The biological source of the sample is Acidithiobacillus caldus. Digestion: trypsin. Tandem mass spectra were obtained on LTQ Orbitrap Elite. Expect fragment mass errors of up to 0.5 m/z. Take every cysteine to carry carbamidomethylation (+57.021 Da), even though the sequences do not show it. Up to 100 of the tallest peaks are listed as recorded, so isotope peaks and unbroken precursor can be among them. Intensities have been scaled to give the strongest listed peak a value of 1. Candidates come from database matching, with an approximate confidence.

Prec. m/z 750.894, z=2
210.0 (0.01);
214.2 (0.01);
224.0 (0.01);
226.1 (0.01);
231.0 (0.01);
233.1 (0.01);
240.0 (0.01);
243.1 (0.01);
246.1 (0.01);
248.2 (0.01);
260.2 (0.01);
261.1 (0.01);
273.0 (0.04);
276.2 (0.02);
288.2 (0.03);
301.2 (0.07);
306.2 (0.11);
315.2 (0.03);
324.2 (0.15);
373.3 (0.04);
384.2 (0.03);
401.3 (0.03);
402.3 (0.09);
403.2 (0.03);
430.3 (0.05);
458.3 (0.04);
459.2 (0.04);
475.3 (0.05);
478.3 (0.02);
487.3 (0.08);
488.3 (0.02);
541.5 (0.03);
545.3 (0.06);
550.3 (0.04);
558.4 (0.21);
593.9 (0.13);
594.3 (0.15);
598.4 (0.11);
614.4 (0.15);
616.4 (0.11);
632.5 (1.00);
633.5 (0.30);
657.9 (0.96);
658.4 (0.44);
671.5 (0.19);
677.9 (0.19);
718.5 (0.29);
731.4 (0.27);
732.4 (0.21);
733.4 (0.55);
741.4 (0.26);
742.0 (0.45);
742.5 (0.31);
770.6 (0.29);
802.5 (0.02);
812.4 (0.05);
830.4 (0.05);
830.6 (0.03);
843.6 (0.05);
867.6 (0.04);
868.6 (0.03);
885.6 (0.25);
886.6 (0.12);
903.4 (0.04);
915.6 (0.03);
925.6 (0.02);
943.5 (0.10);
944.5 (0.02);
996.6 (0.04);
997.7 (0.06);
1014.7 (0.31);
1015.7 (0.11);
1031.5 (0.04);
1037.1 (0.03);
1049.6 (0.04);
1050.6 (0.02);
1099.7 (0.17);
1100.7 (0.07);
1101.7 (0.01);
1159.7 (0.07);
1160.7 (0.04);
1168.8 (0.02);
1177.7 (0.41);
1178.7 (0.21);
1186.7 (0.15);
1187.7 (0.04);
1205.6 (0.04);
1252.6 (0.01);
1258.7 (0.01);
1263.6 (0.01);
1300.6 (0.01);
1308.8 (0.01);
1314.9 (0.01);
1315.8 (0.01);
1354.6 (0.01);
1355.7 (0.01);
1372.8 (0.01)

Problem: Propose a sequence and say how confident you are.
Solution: SVHYEDVLRSPAK
Match probability: 99%
Runners-up: none

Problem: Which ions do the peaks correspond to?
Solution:
| m/z | ion |
|---|---|
| 657.9 | y11++ |
| 742.0 | p-H2O++ |
| 1177.7 | y10 |
| 1014.7 | y9 |
| 770.6 | y7 |
| 731.4 | b6 |
| 885.6 | y8 |
| 558.4 | y5 |
| 1178.7 | y10 13C |
| 671.5 | y6 |
| 677.9 | b12++ |
| 1099.7 | b9 |
| 324.2 | b3 |
| 1186.7 | b10 |
| 593.9 | b10++ |
| 886.6 | y8 13C |
| 616.4 | b5 |
| 1015.7 | y9 13C |
| 306.2 | b3-H2O |
| 598.4 | b5-H2O |
| 943.5 | b8 |
| 402.3 | y4 |
| 487.3 | b4 |
| 1159.7 | y10-H2O |
| 1100.7 | b9 13C |
| 997.7 | y9-NH3 |
| 812.4 | b7-H2O |
| 830.4 | b7 |
| 459.2 | a4 |
| 1187.7 | b10 13C |
| 996.6 | y9-H2O |
| 550.3 | b9++ |
| 867.6 | y8-H2O |
| 315.2 | y3 |
| 915.6 | a8 |
| 403.2 | y4 13C |
| 944.5 | b8 13C |
| 488.3 | b4 13C |

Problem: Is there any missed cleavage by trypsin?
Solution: 1 (after R9).

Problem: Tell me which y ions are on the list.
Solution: y3, y4, y5, y6, y7, y8, y9, y10 and y11.

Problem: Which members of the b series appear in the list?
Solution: b3, b4, b5, b6, b7, b8, b9, b10 and b12.